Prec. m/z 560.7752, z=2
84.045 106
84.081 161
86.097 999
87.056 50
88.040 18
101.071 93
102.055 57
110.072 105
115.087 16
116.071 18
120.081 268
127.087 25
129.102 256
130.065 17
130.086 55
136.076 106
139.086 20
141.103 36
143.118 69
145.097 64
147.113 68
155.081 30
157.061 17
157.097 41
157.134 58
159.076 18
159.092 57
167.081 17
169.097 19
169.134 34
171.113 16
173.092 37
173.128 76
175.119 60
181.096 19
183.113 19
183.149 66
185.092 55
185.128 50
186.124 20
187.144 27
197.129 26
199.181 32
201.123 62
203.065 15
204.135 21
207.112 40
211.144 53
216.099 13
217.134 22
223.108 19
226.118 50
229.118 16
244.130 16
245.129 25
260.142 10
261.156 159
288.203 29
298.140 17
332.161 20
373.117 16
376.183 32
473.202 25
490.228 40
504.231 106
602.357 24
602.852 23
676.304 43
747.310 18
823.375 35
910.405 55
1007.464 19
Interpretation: LPSFWNN[+0.9840]NK
Confidence: 95%
Not ruled out: none
Error: +0.8 ppm
Intensity explained: 61%
Observed mass: 1119.536 Da
Matched peaks: L/I immonium 86.097, F immonium 120.081, y1-H2O 129.102, K-NH3 immonium 84.081, y2 261.156, y8^2 504.231, y1 147.113, a2 183.149, W immonium 159.092, y1-NH3 130.086, y7 910.405, int PS 185.092, b2 211.144, N immonium 87.056, y5 676.304, int PS-CO 157.097, y4 490.228, y6 823.375, y3 376.183, y4-NH3 473.202, int PSF 332.161, y8 1007.464, int PSFWNN[+0.9840] 747.310, int PS-H2O 167.081, y2-NH3 244.130

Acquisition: This one is from Homo sapiens. Extracellular vesicles isolated from macrophage culture supernatants, digested and analysed by LC-MS/MS on a Q Exactive. Sample details: material: extracellular vesicles from monocyte-derived macrophages. Digestion was done with trypsin. The experiment used HCD for fragmentation.